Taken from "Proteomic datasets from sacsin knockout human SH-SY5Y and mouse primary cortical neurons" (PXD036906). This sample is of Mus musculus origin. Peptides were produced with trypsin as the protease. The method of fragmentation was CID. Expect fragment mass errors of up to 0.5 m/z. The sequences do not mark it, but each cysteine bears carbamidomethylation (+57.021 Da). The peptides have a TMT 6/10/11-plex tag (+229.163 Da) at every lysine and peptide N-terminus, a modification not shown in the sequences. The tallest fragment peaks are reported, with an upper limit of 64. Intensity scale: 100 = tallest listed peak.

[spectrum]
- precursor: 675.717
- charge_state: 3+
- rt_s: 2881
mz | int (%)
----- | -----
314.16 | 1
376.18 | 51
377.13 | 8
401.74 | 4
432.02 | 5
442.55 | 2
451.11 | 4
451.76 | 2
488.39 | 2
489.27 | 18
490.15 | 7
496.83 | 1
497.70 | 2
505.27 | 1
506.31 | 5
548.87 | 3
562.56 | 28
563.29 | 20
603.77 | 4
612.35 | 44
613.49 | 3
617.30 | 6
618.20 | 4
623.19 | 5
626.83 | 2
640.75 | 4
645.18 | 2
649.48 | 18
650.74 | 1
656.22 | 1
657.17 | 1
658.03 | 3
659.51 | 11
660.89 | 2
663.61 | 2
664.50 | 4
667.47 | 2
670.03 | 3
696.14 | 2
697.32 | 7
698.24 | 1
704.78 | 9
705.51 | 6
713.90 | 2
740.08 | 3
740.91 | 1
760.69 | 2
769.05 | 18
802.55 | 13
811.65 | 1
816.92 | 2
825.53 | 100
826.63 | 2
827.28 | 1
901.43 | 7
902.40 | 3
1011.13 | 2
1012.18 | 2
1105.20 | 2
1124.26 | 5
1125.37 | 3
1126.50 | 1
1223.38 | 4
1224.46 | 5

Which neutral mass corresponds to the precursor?
2024.129 Da, obtained as 3 × (m/z − 1.00728).

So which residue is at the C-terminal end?
Lysine, symbol K.

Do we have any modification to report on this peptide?
No modification to report.

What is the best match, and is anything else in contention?
DSPPPSSNIVQGQIK (secure, 99%)

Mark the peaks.
376.18 y1, 489.27 y2, 617.30 y3, 802.55 y5, 401.74 y5 2+, 901.43 y6, 432.02 b2, 506.31 b8 2+, 562.56 b9 2+, 1223.38 b10, 612.35 b10 2+, 704.78 b12 2+, 769.05 b13 2+, 825.53 b14 2+, 377.13 y1 isotope, 490.15 y2 isotope, 902.40 y6 isotope

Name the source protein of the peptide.
WD repeat-containing protein 7 (Wdr7, Q920I9), residues 934 to 948.

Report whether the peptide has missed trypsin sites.
No, none.

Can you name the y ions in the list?
y1, y2, y3, y5 and y6.

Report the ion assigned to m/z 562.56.
The signal at m/z 562.56 corresponds to b9 2+, namely the first 9 residues (DSPPPSSNI), charge 2+.